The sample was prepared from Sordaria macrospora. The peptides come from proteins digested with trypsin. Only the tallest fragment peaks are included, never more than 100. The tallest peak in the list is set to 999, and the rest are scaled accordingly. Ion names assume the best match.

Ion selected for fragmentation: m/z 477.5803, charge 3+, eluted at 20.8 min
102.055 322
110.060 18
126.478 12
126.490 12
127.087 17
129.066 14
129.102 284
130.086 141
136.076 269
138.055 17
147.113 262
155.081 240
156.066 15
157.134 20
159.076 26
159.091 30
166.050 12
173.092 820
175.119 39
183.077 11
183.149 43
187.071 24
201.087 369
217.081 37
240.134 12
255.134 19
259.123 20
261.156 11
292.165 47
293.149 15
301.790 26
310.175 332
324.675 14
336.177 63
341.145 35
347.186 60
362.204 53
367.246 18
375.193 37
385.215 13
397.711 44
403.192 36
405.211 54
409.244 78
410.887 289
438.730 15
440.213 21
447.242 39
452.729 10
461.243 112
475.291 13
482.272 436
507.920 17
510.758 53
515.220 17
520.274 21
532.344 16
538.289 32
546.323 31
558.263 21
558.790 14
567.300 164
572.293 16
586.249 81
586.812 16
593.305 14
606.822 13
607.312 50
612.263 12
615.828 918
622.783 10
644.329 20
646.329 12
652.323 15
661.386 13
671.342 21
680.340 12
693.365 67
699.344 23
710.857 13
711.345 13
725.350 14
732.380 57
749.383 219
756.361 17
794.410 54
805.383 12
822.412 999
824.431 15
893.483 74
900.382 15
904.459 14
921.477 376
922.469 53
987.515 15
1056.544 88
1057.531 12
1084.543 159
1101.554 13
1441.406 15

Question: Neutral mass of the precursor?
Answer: Subtract 1.00728 from the m/z and multiply the result by 3: 1429.719 Da.

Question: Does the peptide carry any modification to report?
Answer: No reportable modification.

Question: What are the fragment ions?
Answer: y1 +K (147.113) | y2 +Y (310.175) | y3 +V (409.244) | y4 +E (538.289) | y5 +N (652.323) | y6 +P (749.383) | y6²⁺ (375.193) | y8²⁺ +RD (510.758) | y9²⁺ +L (567.300) | y10²⁺ +P (615.828) | y10³⁺ (410.887) | b2 +AE (201.087) | y1-H2O (129.102) | y1-NH3 (130.086) | y2-H2O (292.165) | y2-NH3 (293.149) | y4-H2O (520.274) | y9-NH3²⁺ (558.790) | y10-H2O²⁺ (606.822) | y10-NH3²⁺ (607.312) | y11-H2O²⁺ (671.342) | b2-H2O (183.077) | a2 (173.092) | int. PNE (341.145) | int. PLR (367.246) | int. PNEV (440.213) | int. PLRD (482.272) | int. PLRDPN (693.365) | imm. E (102.055) | imm. Y (136.076)

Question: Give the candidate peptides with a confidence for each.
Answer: {"AEPLRDPNEVYK": "very strong"}
Likely interfering peptide: AGDRDAIGEAITNK, 3+, precursor 477.58. Ions: b2 (129.066) | y2 (261.156) | y3 (362.204) | b5 (515.220) | y5 (546.323) | b7 (699.344) | b8 (756.361)